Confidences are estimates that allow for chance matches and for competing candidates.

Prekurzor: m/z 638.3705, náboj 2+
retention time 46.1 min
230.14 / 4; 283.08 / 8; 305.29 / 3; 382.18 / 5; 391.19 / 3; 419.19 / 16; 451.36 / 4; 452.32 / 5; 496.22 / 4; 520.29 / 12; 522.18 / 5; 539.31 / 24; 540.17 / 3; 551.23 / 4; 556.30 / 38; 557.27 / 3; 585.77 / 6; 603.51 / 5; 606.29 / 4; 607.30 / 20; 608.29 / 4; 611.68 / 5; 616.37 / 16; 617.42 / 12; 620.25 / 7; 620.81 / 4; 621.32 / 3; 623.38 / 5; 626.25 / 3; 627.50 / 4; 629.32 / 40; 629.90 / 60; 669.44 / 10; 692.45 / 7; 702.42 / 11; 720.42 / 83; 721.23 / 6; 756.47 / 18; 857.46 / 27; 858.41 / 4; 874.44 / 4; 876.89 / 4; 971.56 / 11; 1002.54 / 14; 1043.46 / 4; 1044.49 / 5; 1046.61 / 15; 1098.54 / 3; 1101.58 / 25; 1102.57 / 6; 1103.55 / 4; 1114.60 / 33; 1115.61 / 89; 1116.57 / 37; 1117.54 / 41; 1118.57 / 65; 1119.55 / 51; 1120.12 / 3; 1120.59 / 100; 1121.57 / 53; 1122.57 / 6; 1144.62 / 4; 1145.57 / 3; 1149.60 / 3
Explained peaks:
720.42,b4
629.32,prec-H2O 2+
556.30,y5
857.46,y8
1101.58,b8
539.31,y5-NH3
607.30,b3
756.47,y7
419.19,b1
1002.54,b7
520.29,b2
702.42,b4-H2O
669.44,y6
692.45,a4
721.23,b4 13C
1102.57,b8 13C
874.44,b6
230.14,y4 2+
858.41,y8 13C
608.29,b3 13C
391.19,a1
540.17,y5-NH3 13C
557.27,y5 13C
Best hit: [+304.2071]-NTSLPGQVR
ID confidence: 0.99
Alternative assignments: -
Mods: a TMTpro tag on the N-terminus | Molecular formula: C48[13C]7H95N15[15N]2O17 | Error: -0.2 ppm | Explained intensity: 35% | Cleavages seen: 8 of 8 | Source protein: GH64 domain-containing protein (KY5_7068c, A0A291QKP8) | Species: Streptomyces formicae | Measured neutral mass: 1274.726 Da | Order not fixed by the main ion series: none

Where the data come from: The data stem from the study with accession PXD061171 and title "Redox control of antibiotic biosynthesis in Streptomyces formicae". Organism: Streptomyces formicae. Experimental condition: material: whole-cell biomass; medium: SFM agar; time: 5 days growth. The peptides come from proteins digested with trypsin. Which instrument and fragmentation? Orbitrap Eclipse and CID. MS2 resolution: low (0.5 m/z tolerance).